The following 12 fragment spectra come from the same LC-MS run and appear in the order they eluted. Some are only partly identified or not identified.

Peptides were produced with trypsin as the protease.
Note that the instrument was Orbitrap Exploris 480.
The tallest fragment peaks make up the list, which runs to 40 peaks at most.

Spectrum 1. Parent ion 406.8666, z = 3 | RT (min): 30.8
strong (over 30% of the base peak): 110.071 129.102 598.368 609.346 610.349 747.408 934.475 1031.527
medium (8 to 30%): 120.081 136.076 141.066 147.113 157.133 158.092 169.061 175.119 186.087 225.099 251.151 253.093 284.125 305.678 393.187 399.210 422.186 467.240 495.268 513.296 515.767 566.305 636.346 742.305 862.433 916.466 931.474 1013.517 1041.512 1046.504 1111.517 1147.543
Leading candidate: ATDGTHAFDRK [likely]
Annotation: imm(H) (110.071) | y1-H2O+ (129.102) | y1+ (147.113) | y5+ (636.346) | imm(F) (120.081) | y9+ (1046.504) | y10+ (1147.543) | y8+ (931.474)

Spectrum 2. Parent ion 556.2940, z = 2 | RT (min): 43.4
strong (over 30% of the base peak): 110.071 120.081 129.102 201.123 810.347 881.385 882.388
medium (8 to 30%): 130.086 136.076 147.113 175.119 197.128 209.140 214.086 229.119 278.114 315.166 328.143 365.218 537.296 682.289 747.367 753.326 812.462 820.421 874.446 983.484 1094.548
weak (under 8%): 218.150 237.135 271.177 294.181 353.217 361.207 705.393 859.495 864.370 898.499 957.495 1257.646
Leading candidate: KYDGSPVFAK [confident]
Precursor error: +2.2 ppm; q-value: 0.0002; Peptide ends: one end was not made by the enzyme
Annotation: y1-H2O+ (129.102) | y2-NH3+ (201.123) | imm(F) (120.081) | y1+ (147.113) | imm(Y) (136.076) | y9+ (983.484) | y8+ (820.421) | y1-NH3+ (130.086) | y3+ (365.218) | b7+ (747.367) | y2+ (218.150) | y7+ (705.393)

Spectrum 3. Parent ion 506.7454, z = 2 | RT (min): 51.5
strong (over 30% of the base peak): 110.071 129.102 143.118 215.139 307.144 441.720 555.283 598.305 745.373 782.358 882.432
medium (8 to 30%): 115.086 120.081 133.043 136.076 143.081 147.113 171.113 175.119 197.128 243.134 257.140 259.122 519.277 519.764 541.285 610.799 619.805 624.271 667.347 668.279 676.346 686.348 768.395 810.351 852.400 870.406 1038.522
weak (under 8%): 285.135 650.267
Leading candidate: AAEASHGWLA [possible]
Annotation: imm(H) (110.071) | a8+ (782.358) | a2+ (115.086) | b8+ (810.351) | b2+ (143.081) | b7+ (624.271) | y8+ (870.406) | y8-H2O+ (852.400)

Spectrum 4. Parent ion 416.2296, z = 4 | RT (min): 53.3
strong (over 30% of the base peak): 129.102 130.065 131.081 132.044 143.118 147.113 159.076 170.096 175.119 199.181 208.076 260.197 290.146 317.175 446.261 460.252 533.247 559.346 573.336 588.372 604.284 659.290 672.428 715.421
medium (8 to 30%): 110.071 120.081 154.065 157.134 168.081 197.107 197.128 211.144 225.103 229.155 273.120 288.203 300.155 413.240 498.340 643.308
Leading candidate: GIDGIISGHSHLTVAGK [possible]
Annotation: a2+ (143.118) | y1-H2O+ (129.102) | y1+ (147.113) | y9+++ (317.175) | y6+ (588.372) | imm(H) (110.071)

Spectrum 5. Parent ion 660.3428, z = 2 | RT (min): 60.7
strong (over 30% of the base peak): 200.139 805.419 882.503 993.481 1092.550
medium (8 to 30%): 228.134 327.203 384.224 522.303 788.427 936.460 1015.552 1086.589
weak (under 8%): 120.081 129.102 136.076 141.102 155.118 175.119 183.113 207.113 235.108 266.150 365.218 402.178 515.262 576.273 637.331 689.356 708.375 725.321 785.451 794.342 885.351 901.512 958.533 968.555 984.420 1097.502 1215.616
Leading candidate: NIVGMPADALYR [confident]
Precursor error: +0.5 ppm; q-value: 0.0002; Peptide ends: one end was not made by the enzyme
Annotation: y7+ (805.419) | y10+ (1092.550) | y9+ (993.481) | a2+ (200.139) | b2+ (228.134) | y4+ (522.303) | y8+ (936.460) | b4+ (384.224) | b3+ (327.203) | y1+ (175.119) | y5+ (637.331) | b5+ (515.262) | imm(Y) (136.076)

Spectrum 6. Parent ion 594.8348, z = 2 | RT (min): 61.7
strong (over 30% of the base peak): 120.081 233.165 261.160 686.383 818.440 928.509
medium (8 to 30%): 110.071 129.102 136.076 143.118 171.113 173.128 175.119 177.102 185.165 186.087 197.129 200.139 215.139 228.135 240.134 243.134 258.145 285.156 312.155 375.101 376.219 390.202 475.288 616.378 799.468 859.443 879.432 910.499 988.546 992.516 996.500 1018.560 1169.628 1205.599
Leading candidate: FLELPNVGTAK [confident]
Precursor error: +0.0 ppm; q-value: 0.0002; Peptide ends: one end was not made by the enzyme
Annotation: y7+ (686.383) | imm(F) (120.081) | a2+ (233.165) | y9+ (928.509) | b2+ (261.160) | y8+ (799.468) | int LE-CO (215.139) | b3+ (390.202) | y1-H2O+ (129.102) | y2-H2O+ (200.139) | int VGT-H2O (240.134) | y9-H2O+ (910.499) | int LE (243.134) | y4+ (376.219) | y5+ (475.288) | int VGT (258.145)

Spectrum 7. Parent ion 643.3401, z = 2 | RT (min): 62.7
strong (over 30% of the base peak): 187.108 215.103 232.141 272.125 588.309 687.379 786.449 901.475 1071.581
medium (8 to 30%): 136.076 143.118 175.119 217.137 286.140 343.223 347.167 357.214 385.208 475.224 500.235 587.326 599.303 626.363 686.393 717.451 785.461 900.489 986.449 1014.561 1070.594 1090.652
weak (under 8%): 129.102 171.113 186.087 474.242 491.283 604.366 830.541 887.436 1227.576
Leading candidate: DVGLDVVLQN[+0.9840]GR [confident]
Precursor error: -1.3 ppm; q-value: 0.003
Annotation: y8+ (901.475) | y10+ (1071.581) | a2+ (187.108) | y6+ (687.379) | b3+ (272.125) | y5+ (588.309) | y7+ (786.449) | y2+ (232.141) | b2+ (215.103) | y3+ (347.167) | b4+ (385.208) | int GLD (286.140) | b5+ (500.235) | y4+ (475.224) | a4+ (357.214) | y9+ (1014.561) | int GL-CO (143.118) | y1+ (175.119) | b6+ (599.303) | int GL (171.113)

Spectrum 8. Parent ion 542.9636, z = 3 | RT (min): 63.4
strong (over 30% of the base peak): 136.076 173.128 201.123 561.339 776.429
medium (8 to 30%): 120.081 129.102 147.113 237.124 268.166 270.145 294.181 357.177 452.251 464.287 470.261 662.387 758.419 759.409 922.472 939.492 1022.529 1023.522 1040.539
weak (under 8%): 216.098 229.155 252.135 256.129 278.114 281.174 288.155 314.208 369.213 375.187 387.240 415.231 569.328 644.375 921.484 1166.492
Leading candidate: TVISSVTYNTPGLFK [confident]
Precursor error: +1.5 ppm; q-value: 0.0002; Peptide ends: one end was not made by the enzyme
Annotation: a2+ (173.128) | y5+ (561.339) | imm(Y) (136.076) | b2+ (201.123) | y7+ (776.429) | imm(F) (120.081) | y6+ (662.387) | y8+ (939.492) | y9+ (1040.539) | y9-NH3+ (1023.522) | y7-NH3+ (759.409) | y7-H2O+ (758.419) | int ISS-H2O (270.145) | y2+ (294.181) | y1-H2O+ (129.102) | y1+ (147.113) | y9-H2O+ (1022.529) | int PGL (268.166) | y8-NH3+ (922.472) | b5-H2O+ (470.261) | y4+ (464.287) | int TPG (256.129) | y8-H2O+ (921.484) | int SSVT (375.187) | y6-H2O+ (644.375) | int PGLF (415.231) | int TPGL (369.213) | b3+ (314.208) | int YN (278.114) | int NT (216.098) | int ISS (288.155) | y5++ (281.174) | b6-H2O+ (569.328)

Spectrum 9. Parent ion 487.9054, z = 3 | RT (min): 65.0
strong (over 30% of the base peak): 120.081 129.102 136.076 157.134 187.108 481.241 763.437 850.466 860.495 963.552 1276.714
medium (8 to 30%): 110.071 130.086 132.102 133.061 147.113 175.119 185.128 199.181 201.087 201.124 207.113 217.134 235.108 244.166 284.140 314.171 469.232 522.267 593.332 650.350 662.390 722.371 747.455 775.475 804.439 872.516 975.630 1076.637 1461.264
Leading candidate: DC[+57.0215]PWVFIYHPK [possible]; else TIHEM[+15.9949]QKSSQEK [unlikely]
Annotation, assuming the first: imm(F) (120.081) | imm(Y) (136.076) | y1-H2O+ (129.102) | y1+ (147.113) | imm(H) (110.071) | y6+ (804.439) | y2+ (244.166) | y1-NH3+ (130.086)

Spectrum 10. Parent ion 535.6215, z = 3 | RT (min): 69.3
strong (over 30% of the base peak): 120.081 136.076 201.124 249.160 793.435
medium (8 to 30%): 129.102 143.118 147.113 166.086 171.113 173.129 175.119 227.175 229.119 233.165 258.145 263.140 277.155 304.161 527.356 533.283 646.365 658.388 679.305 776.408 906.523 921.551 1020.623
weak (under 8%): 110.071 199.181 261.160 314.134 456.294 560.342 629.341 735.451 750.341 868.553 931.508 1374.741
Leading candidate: DISDKLEEIVSQVK at M+2 [possible]
Annotation: a2+ (201.124) | y1-H2O+ (129.102) | b2+ (229.119) | y1+ (147.113) | y5+ (560.342) | y8+ (931.508) | y12+ (1374.741)

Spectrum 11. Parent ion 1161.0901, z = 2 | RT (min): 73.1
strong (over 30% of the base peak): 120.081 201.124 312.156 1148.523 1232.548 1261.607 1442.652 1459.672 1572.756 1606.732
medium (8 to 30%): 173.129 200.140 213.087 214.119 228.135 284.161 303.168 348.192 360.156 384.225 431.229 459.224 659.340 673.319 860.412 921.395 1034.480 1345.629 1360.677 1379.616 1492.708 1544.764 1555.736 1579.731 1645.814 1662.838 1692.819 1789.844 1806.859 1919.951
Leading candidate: SIFPDVPAGHWSNGNINIVNGL [probable]
Precursor error: +2.4 ppm; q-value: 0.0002; Peptide ends: one end was not made by the enzyme
Annotation: b2+ (201.124) | int PDV (312.156) | imm(F) (120.081) | a2+ (173.129) | b15+ (1579.731) | b16+ (1692.819) | b6+ (659.340) | y16+ (1662.838) | int FPDV (459.224) | int FPD (360.156) | y3+ (303.168) | b3+ (348.192) | b18+ (1919.951) | y4-H2O+ (384.225) | b17+ (1806.859) | y16-NH3+ (1645.814) | b17-NH3+ (1789.844)

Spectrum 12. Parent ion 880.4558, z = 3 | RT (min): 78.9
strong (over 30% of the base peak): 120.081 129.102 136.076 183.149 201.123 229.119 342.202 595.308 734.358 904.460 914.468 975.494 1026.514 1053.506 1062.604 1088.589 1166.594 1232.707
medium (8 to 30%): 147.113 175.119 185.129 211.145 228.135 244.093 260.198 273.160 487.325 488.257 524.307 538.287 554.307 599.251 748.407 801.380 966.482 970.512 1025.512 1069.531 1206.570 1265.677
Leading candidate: EMLQDIAILTGGEVISEELGYDLK at M+3 [probable]
Annotation: imm(Y) (136.076) | y9+ (1053.506) | y10+ (1166.594) | y5+ (595.308) | y1-H2O+ (129.102) | int EVI (342.202) | b8+ (914.468) | y1+ (147.113) | int GGE (244.093) | y8+ (966.482) | b5-H2O+ (599.251) | y11+ (1265.677) | y4+ (538.287) | y2+ (260.198) | b7+ (801.380)